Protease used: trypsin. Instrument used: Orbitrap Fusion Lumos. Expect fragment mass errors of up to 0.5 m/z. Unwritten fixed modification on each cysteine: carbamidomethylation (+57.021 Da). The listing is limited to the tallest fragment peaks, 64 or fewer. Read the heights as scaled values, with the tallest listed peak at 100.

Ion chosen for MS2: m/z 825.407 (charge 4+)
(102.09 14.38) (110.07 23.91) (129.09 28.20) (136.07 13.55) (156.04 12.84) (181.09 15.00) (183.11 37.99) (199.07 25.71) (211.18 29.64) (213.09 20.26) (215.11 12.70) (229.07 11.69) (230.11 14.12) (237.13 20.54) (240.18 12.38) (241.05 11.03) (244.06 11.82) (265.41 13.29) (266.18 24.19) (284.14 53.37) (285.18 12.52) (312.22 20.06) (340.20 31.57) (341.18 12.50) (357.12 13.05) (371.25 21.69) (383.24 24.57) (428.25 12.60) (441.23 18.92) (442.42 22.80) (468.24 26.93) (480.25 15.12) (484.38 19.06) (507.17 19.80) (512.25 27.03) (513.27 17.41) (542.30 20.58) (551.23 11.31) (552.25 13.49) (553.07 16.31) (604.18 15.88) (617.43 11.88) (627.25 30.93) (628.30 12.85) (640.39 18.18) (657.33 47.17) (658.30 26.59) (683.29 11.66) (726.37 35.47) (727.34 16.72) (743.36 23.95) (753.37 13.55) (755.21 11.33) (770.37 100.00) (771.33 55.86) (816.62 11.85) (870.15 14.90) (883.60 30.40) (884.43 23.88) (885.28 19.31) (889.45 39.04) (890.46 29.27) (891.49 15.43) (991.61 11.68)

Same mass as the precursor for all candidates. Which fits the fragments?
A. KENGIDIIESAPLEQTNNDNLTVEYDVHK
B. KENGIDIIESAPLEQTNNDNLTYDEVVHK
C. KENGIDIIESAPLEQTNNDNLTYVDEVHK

C fits best. Series b and y, matched ions: 15 for A, 16 for B and 18 for C.

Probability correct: 99%
Fragment ions:
m/z 284.14: y2
m/z 383.24: y3
m/z 512.25: y4
m/z 627.25: y5
m/z 726.37: y6
m/z 889.45: y7
m/z 552.25: y9^2
m/z 215.11: b4^2
m/z 542.30: b5
m/z 657.33: b6
m/z 770.37: b7
m/z 883.60: b8
m/z 442.42: b8^2
m/z 870.15: b16^2
m/z 129.09: y1-H2O
m/z 266.18: y2-H2O
m/z 240.18: b2-H2O
m/z 753.37: b7-NH3
m/z 230.11: a2
m/z 110.07: imm H
m/z 136.07: imm Y
m/z 628.30: y5+i
m/z 658.30: b6+i
m/z 727.34: y6+i
m/z 771.33: b7+i